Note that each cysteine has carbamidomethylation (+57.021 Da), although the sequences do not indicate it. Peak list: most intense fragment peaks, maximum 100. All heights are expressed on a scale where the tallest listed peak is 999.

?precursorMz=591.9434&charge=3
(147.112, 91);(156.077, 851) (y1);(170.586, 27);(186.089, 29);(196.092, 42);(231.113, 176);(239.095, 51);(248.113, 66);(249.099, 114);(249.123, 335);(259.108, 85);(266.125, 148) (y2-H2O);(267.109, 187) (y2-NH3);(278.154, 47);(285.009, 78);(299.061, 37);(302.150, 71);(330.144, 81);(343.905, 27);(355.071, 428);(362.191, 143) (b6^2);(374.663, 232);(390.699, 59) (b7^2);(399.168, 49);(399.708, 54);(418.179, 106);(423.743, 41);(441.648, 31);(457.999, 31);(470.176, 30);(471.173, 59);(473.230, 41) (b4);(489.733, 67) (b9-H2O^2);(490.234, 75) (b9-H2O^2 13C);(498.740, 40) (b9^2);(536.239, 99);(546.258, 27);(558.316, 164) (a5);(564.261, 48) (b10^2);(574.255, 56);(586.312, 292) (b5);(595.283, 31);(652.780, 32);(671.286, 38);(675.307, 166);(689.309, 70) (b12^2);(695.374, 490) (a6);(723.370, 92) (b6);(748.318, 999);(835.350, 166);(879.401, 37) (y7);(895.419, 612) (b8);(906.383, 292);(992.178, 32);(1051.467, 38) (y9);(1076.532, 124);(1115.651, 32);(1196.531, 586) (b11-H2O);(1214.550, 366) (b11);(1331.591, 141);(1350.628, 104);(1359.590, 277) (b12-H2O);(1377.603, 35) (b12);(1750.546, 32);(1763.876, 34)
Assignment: RVGCLHGN[+0.9840]TMSYIQH
Confidence: 0.99
Could also be: none in contention
Precursor error: -0.2 ppm
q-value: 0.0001
Protein: Candidate secreted effector protein (y62h9a.3, Q9XWT5)
Organism: Caenorhabditis elegans
Observed mass: 1772.808 Da
Order not shown by the fragments: R1-C4, I13-Q14

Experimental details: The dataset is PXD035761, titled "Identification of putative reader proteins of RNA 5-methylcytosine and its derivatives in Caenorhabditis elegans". The material is from Caenorhabditis elegans. The sample: material: whole worm lysate, RNA bait pulldown; time: gravid adult; medium: NGM plates with E. coli HB101. The peptides come from proteins digested with trypsin. Analysis was carried out on Q Exactive. Note that fragments of known charge are reported as if singly charged.